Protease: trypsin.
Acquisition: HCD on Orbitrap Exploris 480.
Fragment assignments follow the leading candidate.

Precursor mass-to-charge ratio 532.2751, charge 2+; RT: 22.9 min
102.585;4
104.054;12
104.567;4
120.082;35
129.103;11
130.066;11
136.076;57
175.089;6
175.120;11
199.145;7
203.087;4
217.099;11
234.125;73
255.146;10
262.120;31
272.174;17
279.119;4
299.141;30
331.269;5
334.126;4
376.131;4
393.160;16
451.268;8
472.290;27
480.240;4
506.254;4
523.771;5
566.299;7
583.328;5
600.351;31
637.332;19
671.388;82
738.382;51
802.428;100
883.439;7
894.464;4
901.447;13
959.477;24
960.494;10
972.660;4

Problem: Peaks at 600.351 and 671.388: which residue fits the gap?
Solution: That is a gap of 71.037, so it matches alanine (A) (residue mass 71.037).

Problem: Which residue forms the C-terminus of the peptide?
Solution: R = arginine.

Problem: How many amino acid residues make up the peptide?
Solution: 9 residues in total.

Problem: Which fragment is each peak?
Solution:
175.120  y(1) +R
272.174  y(2) +P
472.290  y(4) +SL
600.351  y(5) +Q
671.388  y(6) +A
802.428  y(7) +M
262.120  b(2) +NF
393.160  b(3) +M
255.146  y(2)-NH3
583.328  y(5)-NH3
376.131  b(3)-NH3
234.125  a(2)
203.087  int MA
279.119  int FM
104.054  Imm-M
120.082  Imm-F

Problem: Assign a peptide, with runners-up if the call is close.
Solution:
  NFMAQSLPR - very strong, 99%
Looks chimeric with: YYTADYLR (2+, m/z 532.76): y(3) 451.268, y(4) 566.299, y(5) 637.332, y(6) 738.382, y(7) 901.447